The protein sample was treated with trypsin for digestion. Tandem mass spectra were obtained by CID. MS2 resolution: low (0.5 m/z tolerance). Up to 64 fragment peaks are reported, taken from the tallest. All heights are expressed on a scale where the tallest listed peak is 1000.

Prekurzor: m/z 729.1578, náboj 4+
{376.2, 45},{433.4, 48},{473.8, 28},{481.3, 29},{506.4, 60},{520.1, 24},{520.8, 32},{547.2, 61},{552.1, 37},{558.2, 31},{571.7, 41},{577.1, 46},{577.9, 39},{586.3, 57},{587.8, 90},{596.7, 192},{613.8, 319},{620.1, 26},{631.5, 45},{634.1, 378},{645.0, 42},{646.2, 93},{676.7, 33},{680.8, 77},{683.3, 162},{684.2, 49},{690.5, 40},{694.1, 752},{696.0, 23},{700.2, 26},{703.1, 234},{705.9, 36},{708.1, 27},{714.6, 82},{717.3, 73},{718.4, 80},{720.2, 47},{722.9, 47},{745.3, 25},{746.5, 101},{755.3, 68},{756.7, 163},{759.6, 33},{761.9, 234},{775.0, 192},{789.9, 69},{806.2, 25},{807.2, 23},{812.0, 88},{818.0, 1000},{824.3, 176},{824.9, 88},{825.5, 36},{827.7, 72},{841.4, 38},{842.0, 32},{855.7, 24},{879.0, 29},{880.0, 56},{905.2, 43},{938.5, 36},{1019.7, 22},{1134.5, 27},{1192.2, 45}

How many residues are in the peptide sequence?
It contains 23 residues.

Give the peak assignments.
376.2 y1 | 481.3 b2 | 547.2 y3 | 587.8 y15+++ | 634.1 b9++ | 646.2 y4 | 683.3 b10++ | 694.1 y11-H2O++ | 703.1 y11++ | 746.5 b12-H2O++ | 755.3 b12++ | 756.7 b19+++ | 775.0 y13++ | 812.0 y21+++ | 824.3 y14++ | 1134.5 b19++

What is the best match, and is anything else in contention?
1. [TMT6plex]-NHPALNYNIVSGPPTHNIVVNGK[TMT6plex] (confident)

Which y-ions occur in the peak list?
y1, y3, y4, y11, y13, y14, y15 and y21.

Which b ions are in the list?
b2, b9, b10, b12 and b19.

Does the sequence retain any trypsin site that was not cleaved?
Missed cleavages: none.

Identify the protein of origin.
Serine palmitoyltransferase 1 (Sptlc1, O35704), residues 76 to 98.